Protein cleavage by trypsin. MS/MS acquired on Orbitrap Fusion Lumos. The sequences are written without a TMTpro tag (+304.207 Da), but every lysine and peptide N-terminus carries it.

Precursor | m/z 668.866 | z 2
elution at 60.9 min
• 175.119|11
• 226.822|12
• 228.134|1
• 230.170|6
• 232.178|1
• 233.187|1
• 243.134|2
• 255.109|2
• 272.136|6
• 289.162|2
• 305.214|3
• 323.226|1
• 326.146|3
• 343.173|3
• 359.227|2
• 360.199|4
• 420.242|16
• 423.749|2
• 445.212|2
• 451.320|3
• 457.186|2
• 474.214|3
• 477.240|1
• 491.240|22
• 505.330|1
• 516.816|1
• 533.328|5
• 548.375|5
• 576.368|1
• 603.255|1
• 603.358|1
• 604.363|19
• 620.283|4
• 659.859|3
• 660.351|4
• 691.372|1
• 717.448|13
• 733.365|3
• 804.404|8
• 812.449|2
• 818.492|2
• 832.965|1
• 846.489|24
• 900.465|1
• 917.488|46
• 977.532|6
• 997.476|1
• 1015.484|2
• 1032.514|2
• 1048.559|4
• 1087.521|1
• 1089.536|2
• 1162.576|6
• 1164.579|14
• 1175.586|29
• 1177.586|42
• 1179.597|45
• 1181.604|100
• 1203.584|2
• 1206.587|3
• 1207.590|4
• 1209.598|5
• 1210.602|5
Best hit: DLALEMANR
Reliability: 99%
Modifications: only the fixed ones
Chemical formula: C50[13C]7H98N14[15N]2O18S
Intensity explained: 41%
Residues whose order the peaks leave open: none
Peaks accounted for:
| m/z | ion |
|---|---|
| 175.119 | y1 |
| 289.162 | y2 |
| 360.199 | y3 |
| 491.240 | y4 |
| 620.283 | y5 |
| 733.365 | y6 |
| 804.404 | y7 |
| 917.488 | y8 |
| 420.242 | b1 |
| 533.328 | b2 |
| 604.363 | b3 |
| 717.448 | b4 |
| 846.489 | b5 |
| 977.532 | b6 |
| 1048.559 | b7 |
| 272.136 | y2-17 |
| 343.173 | y3-17 |
| 474.214 | y4-17 |
| 603.255 | y5-17 |
| 900.465 | y8-17 |
| 505.330 | a2 |
| 576.368 | a3 |
| 818.492 | a5 |
| 659.859 | p-18^2 |
| 660.351 | p-17^2 |
| 445.212 | int(ALEM) |
| 305.214 | cleaved tag |